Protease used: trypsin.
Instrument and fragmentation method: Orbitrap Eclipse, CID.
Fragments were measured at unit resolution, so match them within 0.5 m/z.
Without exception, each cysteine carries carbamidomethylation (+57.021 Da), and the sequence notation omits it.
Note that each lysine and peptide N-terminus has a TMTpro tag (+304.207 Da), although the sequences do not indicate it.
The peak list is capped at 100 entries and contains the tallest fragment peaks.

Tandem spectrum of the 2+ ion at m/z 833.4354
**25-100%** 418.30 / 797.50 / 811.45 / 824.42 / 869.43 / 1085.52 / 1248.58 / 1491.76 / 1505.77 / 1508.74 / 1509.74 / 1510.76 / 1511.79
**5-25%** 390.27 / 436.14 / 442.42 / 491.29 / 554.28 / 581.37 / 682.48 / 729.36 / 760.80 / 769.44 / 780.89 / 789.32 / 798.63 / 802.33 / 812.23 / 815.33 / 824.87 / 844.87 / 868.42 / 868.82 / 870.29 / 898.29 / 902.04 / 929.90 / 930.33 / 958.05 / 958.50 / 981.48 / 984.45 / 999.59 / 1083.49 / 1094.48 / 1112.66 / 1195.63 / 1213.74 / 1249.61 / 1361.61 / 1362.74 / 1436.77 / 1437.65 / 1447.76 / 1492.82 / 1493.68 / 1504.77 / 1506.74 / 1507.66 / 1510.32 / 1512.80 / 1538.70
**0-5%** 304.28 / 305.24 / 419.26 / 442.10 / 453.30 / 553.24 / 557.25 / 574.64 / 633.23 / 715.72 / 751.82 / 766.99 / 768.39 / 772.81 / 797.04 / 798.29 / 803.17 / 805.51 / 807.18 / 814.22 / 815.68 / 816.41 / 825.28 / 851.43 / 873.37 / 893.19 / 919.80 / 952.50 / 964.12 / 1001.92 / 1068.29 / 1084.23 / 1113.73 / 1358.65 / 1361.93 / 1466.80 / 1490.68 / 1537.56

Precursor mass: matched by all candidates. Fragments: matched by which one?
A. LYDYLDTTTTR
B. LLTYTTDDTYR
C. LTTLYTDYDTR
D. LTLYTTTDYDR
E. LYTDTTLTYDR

Option E: LYTDTTLTYDR. Counting the matched b and y ions gives 6 for A, 6 for B, 6 for C, 7 for D and 16 for E.

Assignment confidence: 0.99
Interpreted peaks: 453.30 y3 | 554.28 y4 | 768.39 y6 | 869.43 y7 | 984.45 y8 | 1085.52 y9 | 1248.58 y10 | 418.30 b1 | 581.37 b2 | 682.48 b3 | 797.50 b4 | 999.59 b6 | 1112.66 b7 | 1213.74 b8 | 1491.76 b10 | 436.14 y3-NH3 | 851.43 y7-H2O | 981.48 b6-H2O | 1195.63 b8-H2O | 1358.65 b9-H2O | 390.27 a1 | 769.44 a4 | 824.42 parent-H2O(2+) | 419.26 b1+i | 870.29 y7+i | 1113.73 b7+i | 1249.61 y10+i | 1492.82 b10+i